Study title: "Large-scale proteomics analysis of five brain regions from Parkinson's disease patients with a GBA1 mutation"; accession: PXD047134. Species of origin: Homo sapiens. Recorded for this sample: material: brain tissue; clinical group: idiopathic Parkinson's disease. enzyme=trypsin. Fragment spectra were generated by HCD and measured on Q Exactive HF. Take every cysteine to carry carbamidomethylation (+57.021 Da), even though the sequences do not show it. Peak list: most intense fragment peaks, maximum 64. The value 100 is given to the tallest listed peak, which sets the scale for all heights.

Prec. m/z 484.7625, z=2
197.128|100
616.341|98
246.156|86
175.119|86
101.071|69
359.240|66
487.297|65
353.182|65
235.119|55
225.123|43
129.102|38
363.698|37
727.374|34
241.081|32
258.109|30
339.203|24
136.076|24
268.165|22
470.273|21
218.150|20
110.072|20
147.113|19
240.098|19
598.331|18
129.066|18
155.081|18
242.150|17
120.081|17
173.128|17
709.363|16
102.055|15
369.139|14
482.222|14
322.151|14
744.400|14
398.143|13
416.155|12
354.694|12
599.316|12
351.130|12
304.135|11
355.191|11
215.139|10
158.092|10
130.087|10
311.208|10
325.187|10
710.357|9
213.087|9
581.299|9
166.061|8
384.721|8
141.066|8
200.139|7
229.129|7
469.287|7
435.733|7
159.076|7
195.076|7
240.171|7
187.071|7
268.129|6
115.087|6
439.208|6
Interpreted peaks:
ion	m/z
imm. Q	101.071
imm. E	102.055
y1-NH3	158.092
y1	175.119
b2	240.098
a3	325.187
b3	353.182
y3	359.240
y4-H2O	469.287
y4-NH3	470.273
b4	482.222
y4	487.297
y5-H2O	598.331
y5-NH3	599.316
y5	616.341
Proposed peptide: (-17.03)-QQLEQALR
Chance of being right: 95%
Other possibilities: none
Modified residues: cyclisation to pyroglutamate on the N-terminus
Share of listed intensity explained: 38%
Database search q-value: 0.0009
Protein match: Ankyrin repeat domain-containing protein 30A (ANKRD30A, Q9BXX3)
Position in protein: 1067-1074
Protein's organism: Homo sapiens
Stretches of unproven order: Q1-Q2, A6-L7